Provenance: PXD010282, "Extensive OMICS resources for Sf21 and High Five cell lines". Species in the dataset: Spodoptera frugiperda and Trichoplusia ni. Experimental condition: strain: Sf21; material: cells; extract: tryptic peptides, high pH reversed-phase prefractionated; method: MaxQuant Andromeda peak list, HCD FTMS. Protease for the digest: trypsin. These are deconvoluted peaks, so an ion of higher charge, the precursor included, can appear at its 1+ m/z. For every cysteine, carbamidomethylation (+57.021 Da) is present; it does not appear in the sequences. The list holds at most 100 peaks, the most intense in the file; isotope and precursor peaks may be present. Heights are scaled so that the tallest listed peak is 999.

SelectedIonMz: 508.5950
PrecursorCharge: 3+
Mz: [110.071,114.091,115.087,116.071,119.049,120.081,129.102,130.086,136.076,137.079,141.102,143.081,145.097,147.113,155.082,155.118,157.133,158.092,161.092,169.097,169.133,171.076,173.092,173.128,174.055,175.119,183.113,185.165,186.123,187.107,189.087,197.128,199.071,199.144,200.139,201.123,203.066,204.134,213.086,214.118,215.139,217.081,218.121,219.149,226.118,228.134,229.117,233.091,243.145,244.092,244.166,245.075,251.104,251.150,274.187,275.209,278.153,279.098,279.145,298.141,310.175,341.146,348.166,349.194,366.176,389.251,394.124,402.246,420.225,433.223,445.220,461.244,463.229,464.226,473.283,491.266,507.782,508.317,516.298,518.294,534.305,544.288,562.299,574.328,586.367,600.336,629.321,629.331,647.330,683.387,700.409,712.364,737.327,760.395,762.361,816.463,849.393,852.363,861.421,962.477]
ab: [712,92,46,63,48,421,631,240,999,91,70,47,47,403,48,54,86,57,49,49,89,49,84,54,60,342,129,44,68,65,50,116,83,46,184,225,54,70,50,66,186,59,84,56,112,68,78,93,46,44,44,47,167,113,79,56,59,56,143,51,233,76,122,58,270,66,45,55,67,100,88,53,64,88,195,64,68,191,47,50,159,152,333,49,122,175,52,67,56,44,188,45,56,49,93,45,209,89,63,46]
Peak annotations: y1 +K 147.113, y2 +K 275.209, y3 +N 389.251, y4 +E 518.294, y5 +E 647.330, y6 +D 762.361, y7 +S 849.393, y8 +L 962.477, b2 +[Formyl]-LH 279.145, b3 +S 366.176, b4 +P 463.229, b5 +V 562.299, y1-18 129.102, y1-17 130.086, y5-18 629.321, b3-18 348.166, b4-18 445.220, b5-18 544.288, a1 114.091, a2 251.150, a5 534.305, immonium H 110.071
Call: [Formyl]-LHSPVLSDEENKK, probability 90%
Modifications: formylation on the N-terminus; Chemical formula: C65H106N18O24; Calculated mass: 1522.7627 Da; Intensity explained: 35%; Source protein: 6-pyruvoyl tetrahydrobiopterin synthase (LOC118277296, A0A2H1WJT7); Neutral mass: 1522.763 Da